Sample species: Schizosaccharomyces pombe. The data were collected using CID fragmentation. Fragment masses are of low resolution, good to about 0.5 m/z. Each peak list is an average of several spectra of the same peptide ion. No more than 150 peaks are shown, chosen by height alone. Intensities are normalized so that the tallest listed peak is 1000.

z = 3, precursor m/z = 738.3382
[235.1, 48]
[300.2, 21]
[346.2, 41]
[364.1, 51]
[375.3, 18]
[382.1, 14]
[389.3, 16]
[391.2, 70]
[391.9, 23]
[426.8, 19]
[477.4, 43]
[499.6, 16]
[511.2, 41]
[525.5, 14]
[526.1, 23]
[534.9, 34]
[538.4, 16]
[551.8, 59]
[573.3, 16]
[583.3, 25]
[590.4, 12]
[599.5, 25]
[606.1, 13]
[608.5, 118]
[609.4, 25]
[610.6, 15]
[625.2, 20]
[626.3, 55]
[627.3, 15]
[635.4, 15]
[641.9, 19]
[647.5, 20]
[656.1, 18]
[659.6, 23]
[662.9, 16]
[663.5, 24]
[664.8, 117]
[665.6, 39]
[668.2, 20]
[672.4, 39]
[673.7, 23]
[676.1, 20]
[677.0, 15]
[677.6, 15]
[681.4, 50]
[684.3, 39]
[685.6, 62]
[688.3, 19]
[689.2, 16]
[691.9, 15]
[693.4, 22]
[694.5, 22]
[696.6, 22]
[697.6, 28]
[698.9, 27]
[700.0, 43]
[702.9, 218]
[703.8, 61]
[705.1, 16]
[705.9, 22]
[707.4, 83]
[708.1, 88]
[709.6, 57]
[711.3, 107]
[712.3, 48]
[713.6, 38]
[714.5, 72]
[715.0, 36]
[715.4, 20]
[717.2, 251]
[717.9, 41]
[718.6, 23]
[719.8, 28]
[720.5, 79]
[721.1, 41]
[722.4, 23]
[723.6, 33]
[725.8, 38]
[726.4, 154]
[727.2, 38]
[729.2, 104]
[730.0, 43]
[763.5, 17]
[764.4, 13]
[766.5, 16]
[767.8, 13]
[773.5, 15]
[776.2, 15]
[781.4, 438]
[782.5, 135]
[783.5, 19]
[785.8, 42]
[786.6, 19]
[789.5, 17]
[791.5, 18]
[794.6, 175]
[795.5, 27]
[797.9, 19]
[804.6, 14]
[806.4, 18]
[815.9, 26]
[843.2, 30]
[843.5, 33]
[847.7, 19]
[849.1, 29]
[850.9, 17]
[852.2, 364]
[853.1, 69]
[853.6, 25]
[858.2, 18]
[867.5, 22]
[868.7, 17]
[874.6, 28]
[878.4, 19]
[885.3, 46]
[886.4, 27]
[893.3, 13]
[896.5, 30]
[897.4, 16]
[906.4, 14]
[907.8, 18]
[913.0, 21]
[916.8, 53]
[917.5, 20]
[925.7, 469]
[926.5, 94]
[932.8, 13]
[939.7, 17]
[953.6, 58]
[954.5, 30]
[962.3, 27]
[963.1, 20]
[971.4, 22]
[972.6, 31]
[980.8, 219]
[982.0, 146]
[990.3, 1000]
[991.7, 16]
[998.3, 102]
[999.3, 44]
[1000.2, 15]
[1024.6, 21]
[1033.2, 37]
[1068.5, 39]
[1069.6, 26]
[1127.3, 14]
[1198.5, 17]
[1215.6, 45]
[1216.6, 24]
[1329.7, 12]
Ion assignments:
- y5, 583.3
- y6, 684.3
- y7, 781.4
- y10, 1068.5
- y10++, 534.9
- y11, 1215.6
- y11++, 608.5
- y12++, 664.8
- y13++, 714.5
- y14++, 794.6
- y16++, 925.7
- y17++, 990.3
- b2, 235.1
- b3, 364.1
- b4, 511.2
- b7, 885.3
- b8, 998.3
- b12++, 717.2
- y17-H2O++, 980.8
- y8 or y15++, 852.2
- y7 isotope, 782.5
- b7 isotope, 886.4
- b8 isotope, 999.3
- y10 isotope, 1069.6
- y11 isotope, 1216.6
Candidate: SM(+15.99)EFDC(+57.02)VIFDTAPTGHTLR
Confidence in the match: 0.99
Modifications: oxidation on M2 and carbamidomethylation on C6
Calculated monoisotopic mass: 2211.9929 Da
Backbone bonds with an ion: 11 of 18
Protein: ATPase get3 (get3, Q9P7F8)
Taxon: Schizosaccharomyces pombe
Order taken from the database: S1-M2, D10-A12, G15-R19